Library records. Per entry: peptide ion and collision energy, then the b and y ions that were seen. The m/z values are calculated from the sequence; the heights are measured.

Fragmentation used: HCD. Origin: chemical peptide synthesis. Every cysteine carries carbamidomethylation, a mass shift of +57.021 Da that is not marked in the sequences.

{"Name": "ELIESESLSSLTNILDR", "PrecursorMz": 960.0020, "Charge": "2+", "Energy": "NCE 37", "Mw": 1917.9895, "mz": [175.119,243.134,290.146,356.218,403.230,485.261,516.314,572.293,630.357,701.335,731.405,788.367,844.489,931.521,1018.553,1131.637,1218.669,1347.711,1434.743,1563.786,1676.870], "ab": [62,100,10,14,20,6,10,3,14,1,29,1,15,33,77,26,46,17,34,22,3], "ann": ["y1","b2","y2","b3","y3","b4","y4","b5","y5","b6","y6","b7","y7","y8","y9","y10","y11","y12","y13","y14","y15"]}

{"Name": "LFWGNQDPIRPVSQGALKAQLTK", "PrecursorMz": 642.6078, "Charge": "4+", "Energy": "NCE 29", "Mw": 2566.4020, "mz": [147.113,248.160,261.160,344.721,361.245,401.263,436.782,447.239,465.293,489.303,504.261,560.340,569.681,572.838,608.023,650.709,670.898,688.435,688.724,707.731,748.949,769.757,801.519,818.780,848.434,854.017,911.531,929.578,975.560,1032.582,1061.092,1144.668], "ab": [7,6,31,1,1,1,3,3,4,1,4,7,25,3,4,4,6,7,18,75,6,100,7,7,1,49,18,6,7,6,14,1], "ann": ["y1","y2","b2","y6^2","y3","y7^2","y8^2","b3","y9^2","y4","b4","y5","y16^3","y11^2","y17^3","y18^3","y13^2","y6","y19^3","y20^3","y14^2","y21^3","y7","y22^3","b15^2","y16^2","y17^2","y9","y18^2","y19^2","y20^2","y11"]}

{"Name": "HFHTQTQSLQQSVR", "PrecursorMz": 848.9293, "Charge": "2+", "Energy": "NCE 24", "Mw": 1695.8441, "mz": [175.119,285.135,361.219,422.194,617.337,651.300,706.866,752.347,780.400,880.406,945.511,1046.559,1080.522,1174.617,1275.665,1336.639,1412.724,1522.740], "ab": [3,45,5,5,6,5,100,4,39,4,11,15,6,18,20,5,36,5], "ann": ["y1","b2","y3","b3","y5","b5","y12^2","b6","y13^2","b7","y8","y9","b9","y10","y11","b11","y12","b13"]}

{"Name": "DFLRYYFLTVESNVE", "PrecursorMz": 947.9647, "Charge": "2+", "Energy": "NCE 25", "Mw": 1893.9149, "mz": [148.060,247.129,610.311,724.366,777.362,858.414,874.438,1005.483,1118.567,1219.615,1318.683,1447.726,1648.801], "ab": [16,24,13,18,15,26,100,18,62,50,67,28,20], "ann": ["y1","y2","b9^2","b11^2","y7","b6","b14^2","b7","b8","b9","b10","b11","b13"]}

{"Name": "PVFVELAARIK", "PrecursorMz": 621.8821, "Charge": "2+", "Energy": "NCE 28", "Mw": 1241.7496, "mz": [147.113,197.128,260.197,344.197,400.753,416.298,443.265,450.287,487.335,492.287,523.821,548.829,558.372,572.308,573.356,671.456,685.392,756.429,800.499,827.466,899.567,983.567,1046.636,1096.651,1145.704], "ab": [13,100,10,78,2,10,27,3,25,29,64,8,44,27,16,45,11,5,67,2,41,7,76,5,7], "ann": ["y1","b2","y2","b3","y7^2","y3","b4","y8^2","y4","b9^2","y9^2","b10^2","y5","b5","y10^2","y6","b6","b7","y7","b8","y8","b9","y9","b10","y10"]}

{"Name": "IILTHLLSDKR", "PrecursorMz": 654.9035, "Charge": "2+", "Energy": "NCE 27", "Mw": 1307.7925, "mz": [175.119,227.175,303.214,340.259,434.754,441.307,485.277,505.273,541.819,578.366,598.362,618.357,691.450,731.441,804.534,868.500,969.548,1006.593,1082.632,1134.688], "ab": [20,32,100,8,16,8,28,12,60,8,16,24,16,28,8,28,24,56,24,4], "ann": ["y1","b2","y2","b3","y7^2","b4","y8^2","y4","y9^2","b5","y10^2","y5","b6","y6","b7","y7","y8","b9","y9","b10"]}